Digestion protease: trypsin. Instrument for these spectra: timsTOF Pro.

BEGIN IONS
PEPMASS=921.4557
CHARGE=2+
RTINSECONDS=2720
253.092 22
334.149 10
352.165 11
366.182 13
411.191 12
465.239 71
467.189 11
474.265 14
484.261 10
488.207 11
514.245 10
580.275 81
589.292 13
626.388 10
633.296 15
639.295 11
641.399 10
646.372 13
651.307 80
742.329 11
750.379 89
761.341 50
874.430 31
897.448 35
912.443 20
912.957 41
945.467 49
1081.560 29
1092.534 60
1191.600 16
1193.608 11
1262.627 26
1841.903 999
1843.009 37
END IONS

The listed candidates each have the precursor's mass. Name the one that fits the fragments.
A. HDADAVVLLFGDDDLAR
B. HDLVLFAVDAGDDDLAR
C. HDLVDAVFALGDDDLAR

C, that is, HDLVDAVFALGDDDLAR. b and y ions that find a matching peak: 6 for A, 8 for B and 17 for C.

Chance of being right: 0.99
What each peak is: b2 at 253.092, b3 at 366.182, b4 at 465.239, y4 at 474.265, b5 at 580.275, y5 at 589.292, b6-H2O at 633.296, b6 at 651.307, b14(2+) at 742.329, b7 at 750.379, y7 at 761.341, y8 at 874.430, b8 at 897.448, parent-H2O(2+) at 912.443, parent-NH3(2+) at 912.957, y9 at 945.467, b10 at 1081.560, y10 at 1092.534, y11 at 1191.600, y12 at 1262.627, parent at 1841.903